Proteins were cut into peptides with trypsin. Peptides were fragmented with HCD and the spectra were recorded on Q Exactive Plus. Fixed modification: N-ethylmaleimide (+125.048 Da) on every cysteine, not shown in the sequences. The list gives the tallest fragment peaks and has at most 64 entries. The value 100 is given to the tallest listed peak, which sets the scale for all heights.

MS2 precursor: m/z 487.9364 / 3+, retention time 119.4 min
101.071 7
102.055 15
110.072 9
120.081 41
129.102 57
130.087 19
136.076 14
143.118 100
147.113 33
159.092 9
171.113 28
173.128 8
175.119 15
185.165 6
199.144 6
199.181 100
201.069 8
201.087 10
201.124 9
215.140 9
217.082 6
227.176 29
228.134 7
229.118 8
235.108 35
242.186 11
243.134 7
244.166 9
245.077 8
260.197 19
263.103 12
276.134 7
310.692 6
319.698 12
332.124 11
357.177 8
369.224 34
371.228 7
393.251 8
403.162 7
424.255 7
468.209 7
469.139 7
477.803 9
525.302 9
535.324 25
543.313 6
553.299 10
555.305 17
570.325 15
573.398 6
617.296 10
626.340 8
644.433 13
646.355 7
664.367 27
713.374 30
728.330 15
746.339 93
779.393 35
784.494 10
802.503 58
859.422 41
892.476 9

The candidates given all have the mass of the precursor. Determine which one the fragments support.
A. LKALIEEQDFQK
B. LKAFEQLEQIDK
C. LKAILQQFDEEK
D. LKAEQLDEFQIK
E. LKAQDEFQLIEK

D, i.e. LKAEQLDEFQIK. Matching b and y ions: 2 for A, 2 for B, 2 for C, 8 for D and 2 for E.

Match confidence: firm, 99%
Peak annotations: 101.071 -> Imm-Q, 102.055 -> Imm-E, 120.081 -> Imm-F, 129.102 -> y1-H2O, 130.087 -> y1-NH3, 147.113 -> y1, 242.186 -> b2, 260.197 -> y2, 357.177 -> internal QLD, 371.228 -> y3-NH3, 424.255 -> b4-H2O, 535.324 -> y4, 553.299 -> b5-NH3, 570.325 -> b5, 646.355 -> y5-H2O, 664.367 -> y5, 779.393 -> y6, 892.476 -> y7
Looks chimeric with: GIGTAVTLIK, 2+, precursor 486.81. Ions: 171.113 -> b2, 228.134 -> b3, 573.398 -> y5, 644.433 -> y6, 802.503 -> y8